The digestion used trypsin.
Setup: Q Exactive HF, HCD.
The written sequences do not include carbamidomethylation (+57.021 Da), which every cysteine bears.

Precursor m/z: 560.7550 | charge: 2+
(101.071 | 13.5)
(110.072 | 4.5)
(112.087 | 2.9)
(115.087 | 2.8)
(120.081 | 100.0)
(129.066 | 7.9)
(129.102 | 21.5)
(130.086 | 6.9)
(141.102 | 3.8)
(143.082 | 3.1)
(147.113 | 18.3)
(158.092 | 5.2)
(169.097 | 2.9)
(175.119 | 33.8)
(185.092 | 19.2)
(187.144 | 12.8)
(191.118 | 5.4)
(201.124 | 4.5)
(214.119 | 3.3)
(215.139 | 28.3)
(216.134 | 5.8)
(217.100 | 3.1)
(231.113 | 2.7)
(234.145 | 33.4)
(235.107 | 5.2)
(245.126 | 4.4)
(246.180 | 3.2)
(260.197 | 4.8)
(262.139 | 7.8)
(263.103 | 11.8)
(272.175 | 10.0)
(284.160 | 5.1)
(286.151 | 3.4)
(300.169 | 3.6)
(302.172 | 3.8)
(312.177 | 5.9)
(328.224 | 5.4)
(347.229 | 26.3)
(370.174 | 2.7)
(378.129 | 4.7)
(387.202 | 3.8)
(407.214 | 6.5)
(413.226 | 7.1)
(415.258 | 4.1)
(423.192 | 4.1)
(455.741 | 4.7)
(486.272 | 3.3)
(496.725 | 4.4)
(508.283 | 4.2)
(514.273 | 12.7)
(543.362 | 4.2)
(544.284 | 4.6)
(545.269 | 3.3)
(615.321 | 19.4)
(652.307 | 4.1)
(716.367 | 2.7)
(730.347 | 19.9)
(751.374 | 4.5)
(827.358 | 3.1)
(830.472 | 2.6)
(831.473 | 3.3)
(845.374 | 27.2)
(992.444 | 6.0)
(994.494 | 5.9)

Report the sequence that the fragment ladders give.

With a charge of 2+, the precursor at m/z 560.7550 amounts to 1119.495 Da as a neutral molecule.

The y series is read from the C-terminus and starts from water plus a proton (19.018):
y1 175.119: +156.101 = R
y2 312.177: +137.058 = H
y3 413.226: +101.049 = T
y4 514.273: +101.047 = T
y5 615.321: +101.048 = T
y6 730.347: +115.026 = D
y7 845.374: +115.027 = D
y8 992.444: +147.070 = F
Step from the final y ion to the whole peptide (MH+): 128.06 = a gap (could be Q, or A + G, in either order)

That gives <128.06>FDDTTTHR; these steps do not settle the rest.

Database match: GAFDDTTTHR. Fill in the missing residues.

GA accounts for the 128.06 gap (calc. 128.059).
Peptide mass: 1119.495 Da (calculated).

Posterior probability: 99%
Fragment ions: [(101.07, "a2"), (110.07, "imm. H"), (112.09, "imm. R-17"), (120.08, "imm. F"), (129.07, "b2"), (158.09, "y1-17"), (175.12, "y1"), (235.11, "internal-FD-28"), (263.10, "internal-FD"), (312.18, "y2"), (378.13, "internal-FDD"), (413.23, "y3"), (423.19, "y7^2"), (496.73, "y8^2"), (514.27, "y4"), (615.32, "y5"), (730.35, "y6"), (827.36, "y7-18"), (845.37, "y7"), (992.44, "y8")]